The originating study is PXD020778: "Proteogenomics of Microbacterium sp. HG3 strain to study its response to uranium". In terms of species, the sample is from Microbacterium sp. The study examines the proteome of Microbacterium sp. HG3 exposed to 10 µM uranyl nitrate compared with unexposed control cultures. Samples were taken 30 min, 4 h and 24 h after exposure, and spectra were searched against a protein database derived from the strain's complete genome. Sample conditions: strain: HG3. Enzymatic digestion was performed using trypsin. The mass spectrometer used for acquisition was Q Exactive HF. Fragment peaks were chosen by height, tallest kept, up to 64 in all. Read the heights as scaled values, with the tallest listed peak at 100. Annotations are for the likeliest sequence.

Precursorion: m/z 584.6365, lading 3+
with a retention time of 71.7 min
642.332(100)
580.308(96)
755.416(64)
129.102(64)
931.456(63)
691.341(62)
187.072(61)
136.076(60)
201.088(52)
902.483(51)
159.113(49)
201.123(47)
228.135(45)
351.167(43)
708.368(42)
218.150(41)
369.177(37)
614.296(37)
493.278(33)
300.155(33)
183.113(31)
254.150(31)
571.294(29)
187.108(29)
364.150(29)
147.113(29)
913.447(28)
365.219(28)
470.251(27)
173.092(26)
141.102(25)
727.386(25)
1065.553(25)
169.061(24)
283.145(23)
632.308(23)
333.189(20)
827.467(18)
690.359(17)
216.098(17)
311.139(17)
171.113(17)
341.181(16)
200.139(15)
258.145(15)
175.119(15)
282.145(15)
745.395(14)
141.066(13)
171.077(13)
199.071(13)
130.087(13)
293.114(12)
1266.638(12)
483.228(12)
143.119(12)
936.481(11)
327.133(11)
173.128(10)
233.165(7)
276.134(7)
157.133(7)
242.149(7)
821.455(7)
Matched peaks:
| m/z | ion |
|---|---|
| 147.113 | y1+ +K |
| 218.150 | y2+ +A |
| 365.219 | y3+ +F |
| 183.113 | y3++ |
| 493.278 | y5+ +GA |
| 580.308 | y6+ +S |
| 708.368 | y7+ +Q |
| 821.455 | y8+ +I |
| 936.481 | y9+ +D |
| 632.308 | b6+ |
| 745.395 | b7+ +L |
| 931.456 | b9+ +AD |
| 129.102 | y1-H2O+ |
| 130.087 | y1-NH3+ |
| 200.139 | y2-H2O+ |
| 201.123 | y2-NH3+ |
| 282.145 | y6-NH3++ |
| 690.359 | y7-H2O+ |
| 691.341 | y7-NH3+ |
| 199.071 | b2-H2O+ |
| 614.296 | b6-H2O+ |
| 727.386 | b7-H2O+ |
| 913.447 | b9-H2O+ |
| 216.098 | internal SGA |
| 276.134 | internal GAF |
Best candidate: ESMKGVLADIQSGAFAK (99%)
PTMs: none; Chemical formula: C76H126N20O25S; Bond coverage: 10 of 16
Apparently also in the isolation window: EGLSVAEYFIATHGTR [z=3] - y1+ 175.119, b2+ 187.072, b3+ 300.155, y3+ 333.189, y4+ 470.251, y5+ 571.294, y6+ 642.332, y7+ 755.416, y8+ 902.483, y9+ 1065.553